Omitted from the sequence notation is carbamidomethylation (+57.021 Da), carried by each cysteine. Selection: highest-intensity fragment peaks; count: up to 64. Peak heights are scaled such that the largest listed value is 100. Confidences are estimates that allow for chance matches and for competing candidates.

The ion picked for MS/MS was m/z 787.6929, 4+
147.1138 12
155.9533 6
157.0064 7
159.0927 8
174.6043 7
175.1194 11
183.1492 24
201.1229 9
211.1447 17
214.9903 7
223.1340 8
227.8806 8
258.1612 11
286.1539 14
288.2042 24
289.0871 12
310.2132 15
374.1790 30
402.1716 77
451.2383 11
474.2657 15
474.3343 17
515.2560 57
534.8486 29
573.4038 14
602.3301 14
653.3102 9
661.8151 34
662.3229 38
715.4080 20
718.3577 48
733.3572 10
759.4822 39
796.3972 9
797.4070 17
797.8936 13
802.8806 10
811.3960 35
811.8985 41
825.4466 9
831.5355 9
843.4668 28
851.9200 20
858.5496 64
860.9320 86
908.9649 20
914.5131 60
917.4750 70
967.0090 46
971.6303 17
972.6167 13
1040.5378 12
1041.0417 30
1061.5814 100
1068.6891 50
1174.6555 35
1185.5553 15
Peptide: ELAHTDANVAYHLWVLVFPIVWVTLLK
Reliability: confident
Other candidates: n/a
Mods: none
Monoisotopic mass: 3146.7321 Da
Precursor error: +3.3 ppm
Matched intensity: 54%
Bonds covered: 15 of 26
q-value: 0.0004
Precursor neutral mass: 3146.742 Da
Interpreted peaks:
147.1138 12 y1
155.9533 6 unknown
157.0064 7 unknown
159.0927 8 imm W
174.6043 7 unknown
175.1194 11 unknown
183.1492 24 int. PI-CO
201.1229 9 int. VT
211.1447 17 int. PI
214.9903 7 unknown
223.1340 8 unknown
227.8806 8 unknown
258.1612 11 unknown
286.1539 14 unknown
288.2042 24 unknown
289.0871 12 unknown
310.2132 15 int. PIV
374.1790 30 unknown
402.1716 77 unknown
451.2383 11 b4
474.2657 15 unknown
474.3343 17 y4
515.2560 57 unknown
534.8486 29 y9++
573.4038 14 y5
602.3301 14 unknown
653.3102 9 unknown
661.8151 34 b12++
662.3229 38 b12++ M+1
715.4080 20 unknown
718.3577 48 b13++
733.3572 10 unknown
759.4822 39 y6
796.3972 9 unknown
797.4070 17 unknown
797.8936 13 unknown
802.8806 10 b14-NH3++
811.3960 35 b14++
811.8985 41 b14++ M+1
825.4466 9 unknown
831.5355 9 unknown
843.4668 28 unknown
851.9200 20 b15-H2O++
858.5496 64 y7
860.9320 86 b15++
908.9649 20 b16-NH3++
914.5131 60 unknown
917.4750 70 b16++
967.0090 46 b17++
971.6303 17 y8
972.6167 13 unknown
1040.5378 12 b18++
1041.0417 30 unknown
1061.5814 100 unknown
1068.6891 50 y9
1174.6555 35 unknown
1185.5553 15 b11

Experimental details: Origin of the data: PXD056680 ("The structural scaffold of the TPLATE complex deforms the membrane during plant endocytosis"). The sample comes from Arabidopsis thaliana. Digested with trypsin.